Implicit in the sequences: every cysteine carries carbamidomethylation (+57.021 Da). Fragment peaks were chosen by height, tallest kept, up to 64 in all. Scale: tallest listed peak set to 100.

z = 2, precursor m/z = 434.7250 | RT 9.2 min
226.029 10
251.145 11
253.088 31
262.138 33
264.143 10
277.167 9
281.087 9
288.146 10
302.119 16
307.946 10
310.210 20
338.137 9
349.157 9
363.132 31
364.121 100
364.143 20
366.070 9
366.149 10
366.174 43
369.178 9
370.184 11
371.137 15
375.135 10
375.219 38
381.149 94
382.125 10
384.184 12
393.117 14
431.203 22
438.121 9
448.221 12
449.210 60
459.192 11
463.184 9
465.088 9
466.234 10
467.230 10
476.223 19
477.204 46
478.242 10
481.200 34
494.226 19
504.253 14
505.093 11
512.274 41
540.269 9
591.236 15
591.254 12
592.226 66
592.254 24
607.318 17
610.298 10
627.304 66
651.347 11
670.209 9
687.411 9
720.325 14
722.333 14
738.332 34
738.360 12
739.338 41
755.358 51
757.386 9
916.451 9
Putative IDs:
1. LQDHLDK: 0.99
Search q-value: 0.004 | Order not fixed by the main ion series: none
Fragment matches: 262.138 -> y2, 366.174 -> int(DHL), 369.178 -> y6-18^2, 375.219 -> y3, 381.149 -> int(QDH), 466.234 -> a4, 476.223 -> b4-18, 477.204 -> b4-17, 481.200 -> int(DHLD), 494.226 -> b4, 512.274 -> y4, 607.318 -> b5, 627.304 -> y5, 722.333 -> b6, 738.332 -> y6-17, 755.358 -> y6

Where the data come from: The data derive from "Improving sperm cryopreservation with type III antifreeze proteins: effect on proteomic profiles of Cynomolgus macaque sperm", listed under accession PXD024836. Sample details: organism: Macaca fascicularis; material: sperm. The digesting enzyme was trypsin. Instrument used: timsTOF Pro.